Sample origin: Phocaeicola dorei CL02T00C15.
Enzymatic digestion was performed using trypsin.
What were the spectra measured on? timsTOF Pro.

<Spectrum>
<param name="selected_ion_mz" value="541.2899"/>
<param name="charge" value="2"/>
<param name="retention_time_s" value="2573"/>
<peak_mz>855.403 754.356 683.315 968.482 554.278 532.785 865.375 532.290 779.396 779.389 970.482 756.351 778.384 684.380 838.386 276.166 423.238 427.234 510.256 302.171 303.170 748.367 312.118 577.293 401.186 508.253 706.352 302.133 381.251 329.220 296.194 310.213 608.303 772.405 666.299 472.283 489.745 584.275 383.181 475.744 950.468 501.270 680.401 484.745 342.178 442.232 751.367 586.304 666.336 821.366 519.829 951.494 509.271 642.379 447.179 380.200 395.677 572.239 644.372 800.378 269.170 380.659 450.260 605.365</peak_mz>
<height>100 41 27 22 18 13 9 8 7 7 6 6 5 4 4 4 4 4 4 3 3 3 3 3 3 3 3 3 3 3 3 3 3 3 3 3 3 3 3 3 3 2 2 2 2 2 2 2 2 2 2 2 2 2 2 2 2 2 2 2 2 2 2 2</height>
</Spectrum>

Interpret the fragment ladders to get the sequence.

Precursor: m/z 541.2899; charge: 2+; neutral mass: 1080.565 Da.

y ions read from the C-terminal end; the starting point is water plus a proton (19.018):
y2 276.166: +257.148 = perhaps E + K, or R + T (order unknown)
y3 423.238: +147.072 = F
y4 554.278: +131.040 = M
y5 683.315: +129.037 = E
y6 754.356: +71.041 = A
y7 855.403: +101.047 = T
y8 968.482: +113.079 = L/I
The last y ion falls 113.09 short of MH+, which corresponds to L/I

So far the sequence reads LLTAEMF(257.148 Da), with masses in place of the unread parts. L is written for L/I.

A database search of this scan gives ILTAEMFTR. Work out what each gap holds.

TR accounts for the 257.148 gap (calc. 257.149).
The peptide's calculated mass is 1080.564 Da.

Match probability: 99%
Assigned peaks: 276.166 is y2, 302.133 is int(TAE), 310.213 is b3-18, 381.251 is b4-18, 423.238 is y3, 475.744 is y8-18^2, 484.745 is y8^2, 532.290 is prec-18^2, 554.278 is y4, 666.299 is y5-17, 683.315 is y5, 754.356 is y6, 838.386 is y7-17, 855.403 is y7, 950.468 is y8-18, 968.482 is y8